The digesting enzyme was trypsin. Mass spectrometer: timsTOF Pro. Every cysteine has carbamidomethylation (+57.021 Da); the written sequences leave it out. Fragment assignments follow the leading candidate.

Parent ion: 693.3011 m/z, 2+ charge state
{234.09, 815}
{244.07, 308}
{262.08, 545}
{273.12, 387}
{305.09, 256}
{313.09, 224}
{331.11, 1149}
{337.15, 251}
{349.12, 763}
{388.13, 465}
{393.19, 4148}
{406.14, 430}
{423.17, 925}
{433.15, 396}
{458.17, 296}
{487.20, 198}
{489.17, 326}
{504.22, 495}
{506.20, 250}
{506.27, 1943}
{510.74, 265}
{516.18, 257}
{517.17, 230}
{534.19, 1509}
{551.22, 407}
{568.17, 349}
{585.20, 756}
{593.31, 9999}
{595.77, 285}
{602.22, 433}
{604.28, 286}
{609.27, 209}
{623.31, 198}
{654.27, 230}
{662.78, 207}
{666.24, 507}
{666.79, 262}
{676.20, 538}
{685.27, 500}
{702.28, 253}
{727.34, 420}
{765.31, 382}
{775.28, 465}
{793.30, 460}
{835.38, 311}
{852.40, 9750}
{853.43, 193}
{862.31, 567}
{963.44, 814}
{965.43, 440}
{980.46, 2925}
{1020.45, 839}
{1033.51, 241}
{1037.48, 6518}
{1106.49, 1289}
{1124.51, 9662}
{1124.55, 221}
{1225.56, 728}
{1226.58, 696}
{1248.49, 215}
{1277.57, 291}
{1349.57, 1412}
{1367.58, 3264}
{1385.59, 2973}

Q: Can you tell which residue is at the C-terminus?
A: R, that is, arginine.

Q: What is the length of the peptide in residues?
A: The peptide is 12 residues long.

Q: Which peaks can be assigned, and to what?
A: y5 (593.31); y7 (852.40); y10 (1124.51); y9 (1037.48); y3 (393.19); precursor (1385.59); y8 (980.46); y4 (506.27); b5 (534.19); y10-18 (1106.49); b3-18 (331.11); y9-17 (1020.45); a2 (234.09); y8-17 (963.44); b3 (349.12); y11 (1225.56); b8-18 (862.31); b2 (262.08); b4-18 (388.13); b7-18 (775.28); b7 (793.30); b4 (406.14); internal SGQC (433.15); internal SGQ (273.12); y7-17 (835.38); b2-18 (244.07); y11-18^2 (604.28); y9-17^2 (510.74); b5-18 (516.18); a5 (506.20); b5-17 (517.17)

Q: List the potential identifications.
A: CTSGQCVSISMR (almost certain)

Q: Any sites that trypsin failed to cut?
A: Zero.

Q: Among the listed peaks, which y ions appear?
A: y3, y4, y5, y7, y8, y9, y10 and y11.

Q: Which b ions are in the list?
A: b2, b3, b4, b5 and b7.

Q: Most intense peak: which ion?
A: m/z 593.31: y5, the last 5 residues (SISMR), charge 1+.